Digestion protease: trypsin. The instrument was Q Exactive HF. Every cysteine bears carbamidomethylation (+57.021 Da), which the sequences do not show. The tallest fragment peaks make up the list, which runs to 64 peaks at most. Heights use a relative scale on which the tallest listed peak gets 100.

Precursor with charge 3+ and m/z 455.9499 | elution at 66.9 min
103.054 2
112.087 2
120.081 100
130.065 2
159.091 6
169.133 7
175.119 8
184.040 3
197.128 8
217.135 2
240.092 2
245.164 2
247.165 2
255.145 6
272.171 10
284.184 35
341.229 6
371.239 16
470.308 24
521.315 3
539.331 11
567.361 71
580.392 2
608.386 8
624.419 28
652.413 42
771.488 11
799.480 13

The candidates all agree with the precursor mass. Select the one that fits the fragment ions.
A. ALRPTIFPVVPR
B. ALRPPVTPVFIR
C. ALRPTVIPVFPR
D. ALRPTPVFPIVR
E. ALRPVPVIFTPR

The answer is ALRPTIFPVVPR, option A. The counts of b and y ions that match are 10 for A, 2 for B, 4 for C, 3 for D and 3 for E.

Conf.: 99%
What each peak is:
112.087  Imm-R-NH3
120.081  Imm-F
169.133  int(PV-CO)
175.119  y1
197.128  int(PV)
255.145  y2-NH3
272.171  y2
284.184  y5++
341.229  b3
371.239  y3
470.308  y4
521.315  b5-H2O
539.331  b5
567.361  y5
624.419  a6
652.413  b6
771.488  a7
799.480  b7